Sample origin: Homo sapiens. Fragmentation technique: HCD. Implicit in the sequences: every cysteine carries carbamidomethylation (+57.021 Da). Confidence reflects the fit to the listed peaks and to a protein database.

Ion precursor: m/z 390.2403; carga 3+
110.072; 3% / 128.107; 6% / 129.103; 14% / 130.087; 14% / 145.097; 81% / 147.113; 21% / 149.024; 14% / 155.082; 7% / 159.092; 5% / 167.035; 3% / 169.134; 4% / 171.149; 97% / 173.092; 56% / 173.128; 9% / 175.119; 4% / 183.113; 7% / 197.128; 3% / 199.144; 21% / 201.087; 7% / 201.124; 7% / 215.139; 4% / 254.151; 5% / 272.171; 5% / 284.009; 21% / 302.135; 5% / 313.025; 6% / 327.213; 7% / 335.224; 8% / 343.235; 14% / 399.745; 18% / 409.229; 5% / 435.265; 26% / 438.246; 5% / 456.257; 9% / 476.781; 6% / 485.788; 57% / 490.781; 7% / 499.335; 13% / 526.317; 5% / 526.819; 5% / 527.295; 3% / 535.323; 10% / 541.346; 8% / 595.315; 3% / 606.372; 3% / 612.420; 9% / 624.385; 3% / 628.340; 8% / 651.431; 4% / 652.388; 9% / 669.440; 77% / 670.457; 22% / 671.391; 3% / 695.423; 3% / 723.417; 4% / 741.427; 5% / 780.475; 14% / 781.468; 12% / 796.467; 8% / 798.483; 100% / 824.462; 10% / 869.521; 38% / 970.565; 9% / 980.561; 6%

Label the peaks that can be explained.
129.103: y1-H2O
130.087: y1-NH3
145.097: int. TA-CO
147.113: y1
155.082: int. TA-H2O
169.134: int. PV-CO
171.149: a2
173.092: int. TA
173.128: int. VT-CO
183.113: int. VT-H2O
197.128: int. PV
199.144: b2
201.087: int. AE
201.124: int. VT
302.135: int. TAE
327.213: int. GLR
335.224: y6^2
343.235: y3
399.745: y7^2
435.265: y8^2
456.257: int. EGLR
476.781: y9-H2O^2
485.788: y9^2
499.335: y4
526.317: y10-H2O^2
526.819: y10-H2O^2 M+1
535.323: y10^2
612.420: y5
669.440: y6
780.475: y7-H2O
798.483: y7
869.521: y8
970.565: y9

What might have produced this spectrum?
VVTAEGLRPVK [near certain]

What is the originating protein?
DNA damage-binding protein 1 (DDB1, Q16531), residues 43 to 53.